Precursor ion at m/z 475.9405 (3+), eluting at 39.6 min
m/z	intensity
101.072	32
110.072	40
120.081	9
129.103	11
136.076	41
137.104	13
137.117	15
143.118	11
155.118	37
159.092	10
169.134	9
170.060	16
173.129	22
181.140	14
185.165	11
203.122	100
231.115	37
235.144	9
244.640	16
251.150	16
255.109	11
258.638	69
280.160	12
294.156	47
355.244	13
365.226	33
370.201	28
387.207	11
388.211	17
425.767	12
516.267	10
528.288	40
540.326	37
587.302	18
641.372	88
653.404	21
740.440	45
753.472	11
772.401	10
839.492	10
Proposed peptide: HLHQAVSIGQSLK(+8) (high)
Modified residues: a heavy SILAC label on K13
Molecular formula: C56[13C]6H104N18[15N]2O18
Error: +1.2 ppm
Explained intensity: 41%
Bond coverage: 8 of 12
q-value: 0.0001
Source protein: Dystonin (DST, Q03001)
Location: 5557-5569
Observed mass: 1424.800 Da
Stretches of unproven order: H1-L2, G9-Q10, S11-K13
Peak annotations:
101.072	32	imm. Q
110.072	40	imm. H
120.081	9	n/a
129.103	11	n/a
136.076	41	n/a
137.104	13	n/a
137.117	15	y1-H2O
143.118	11	n/a
155.118	37	n/a
159.092	10	n/a
169.134	9	n/a
170.060	16	n/a
173.129	22	n/a
181.140	14	n/a
185.165	11	n/a
203.122	100	n/a
231.115	37	n/a
235.144	9	n/a
244.640	16	n/a
251.150	16	b2
255.109	11	n/a
258.638	69	b4++
280.160	12	n/a
294.156	47	b5++
355.244	13	y3
365.226	33	n/a
370.201	28	b3-H2O
387.207	11	b7++
388.211	17	b3
425.767	12	n/a
516.267	10	b4
528.288	40	n/a
540.326	37	y5
587.302	18	b5
641.372	88	n/a
653.404	21	y6
740.440	45	y7
753.472	11	n/a
772.401	10	n/a
839.492	10	n/a

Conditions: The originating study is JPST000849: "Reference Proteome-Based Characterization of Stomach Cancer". The sample was taken from Homo sapiens. Conditions of this sample: strain: SNU-1; material: cells; health: stomach cancer; fraction: fraction 7. Digest: trypsin. Instrument: Q Exactive, HCD.